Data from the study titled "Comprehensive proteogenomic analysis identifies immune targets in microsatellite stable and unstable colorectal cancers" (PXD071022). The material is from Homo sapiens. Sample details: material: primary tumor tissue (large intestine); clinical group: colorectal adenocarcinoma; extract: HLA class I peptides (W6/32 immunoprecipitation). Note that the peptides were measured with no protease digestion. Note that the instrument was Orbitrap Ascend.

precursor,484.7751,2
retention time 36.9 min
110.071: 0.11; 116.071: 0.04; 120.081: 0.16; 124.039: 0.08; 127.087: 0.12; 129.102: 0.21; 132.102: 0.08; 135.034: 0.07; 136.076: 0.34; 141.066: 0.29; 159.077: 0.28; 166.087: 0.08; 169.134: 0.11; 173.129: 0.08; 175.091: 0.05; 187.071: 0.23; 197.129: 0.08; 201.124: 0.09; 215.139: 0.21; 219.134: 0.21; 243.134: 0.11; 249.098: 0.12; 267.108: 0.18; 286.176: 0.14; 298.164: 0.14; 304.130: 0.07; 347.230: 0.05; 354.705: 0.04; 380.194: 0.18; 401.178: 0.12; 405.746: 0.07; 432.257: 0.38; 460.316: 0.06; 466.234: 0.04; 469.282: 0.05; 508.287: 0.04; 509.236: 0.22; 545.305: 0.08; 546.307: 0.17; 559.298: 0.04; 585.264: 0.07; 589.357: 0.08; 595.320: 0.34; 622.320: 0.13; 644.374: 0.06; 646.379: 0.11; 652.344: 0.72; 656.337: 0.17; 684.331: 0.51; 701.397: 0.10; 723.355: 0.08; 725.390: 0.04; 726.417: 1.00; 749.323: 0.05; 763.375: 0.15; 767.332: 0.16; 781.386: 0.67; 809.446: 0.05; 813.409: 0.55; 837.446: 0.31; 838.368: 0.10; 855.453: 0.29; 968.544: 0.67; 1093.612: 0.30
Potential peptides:
* IEHEIKSL (75%)
* LEHELKLS (25%)
Measured neutral mass: 967.536 Da
Fragment annotation (top candidate): H immonium (110.07), y1 (132.10), y2-H2O (201.12), a2 (215.14), y2 (219.13), b2 (243.13), y5-H2O++ (286.18), y3 (347.23), y6-H2O++ (354.71), b3 (380.19), y4 (460.32), int. HEIK (508.29), b4 (509.24), y5 (589.36), b5 (622.32), y6 (726.42), b7 (837.45), y7 (855.45), precursor (968.54)
Likely interfering peptide: GEEGYGRSL [z=2] - b2 (187.07), y4 (432.26), y5 (595.32), y6 (652.34), b7 (749.32), y7 (781.39)